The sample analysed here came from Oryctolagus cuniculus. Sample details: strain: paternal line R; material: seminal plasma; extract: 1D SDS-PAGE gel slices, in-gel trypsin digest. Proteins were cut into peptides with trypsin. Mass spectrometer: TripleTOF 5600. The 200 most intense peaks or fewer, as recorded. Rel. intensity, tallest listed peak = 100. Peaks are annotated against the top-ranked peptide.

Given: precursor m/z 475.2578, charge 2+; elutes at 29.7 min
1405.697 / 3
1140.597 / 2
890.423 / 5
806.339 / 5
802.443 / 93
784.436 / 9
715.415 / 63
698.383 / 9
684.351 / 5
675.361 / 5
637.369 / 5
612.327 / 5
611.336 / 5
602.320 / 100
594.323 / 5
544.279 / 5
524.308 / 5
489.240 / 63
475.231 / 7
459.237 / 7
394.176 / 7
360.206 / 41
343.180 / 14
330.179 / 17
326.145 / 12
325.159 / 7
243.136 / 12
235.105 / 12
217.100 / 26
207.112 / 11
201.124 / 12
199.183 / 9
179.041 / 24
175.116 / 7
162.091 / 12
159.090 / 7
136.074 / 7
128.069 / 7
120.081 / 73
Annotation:
175.116 y1
360.206 y3
489.240 y4
602.320 y5
715.415 y6
802.443 y7
235.105 b2
698.383 y6-NH3
784.436 y7-H2O
217.100 b2-H2O
330.179 b3-H2O
207.112 a2
201.124 int(SL)
120.081 imm. F
Match: FSLLEGQR (prob. 0.99)
Calculated mass: 948.5029 Da
Matched intensity: 74%
Cleavages seen: 6 of 7
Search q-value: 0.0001
Residues the ladder does not order: G6-Q7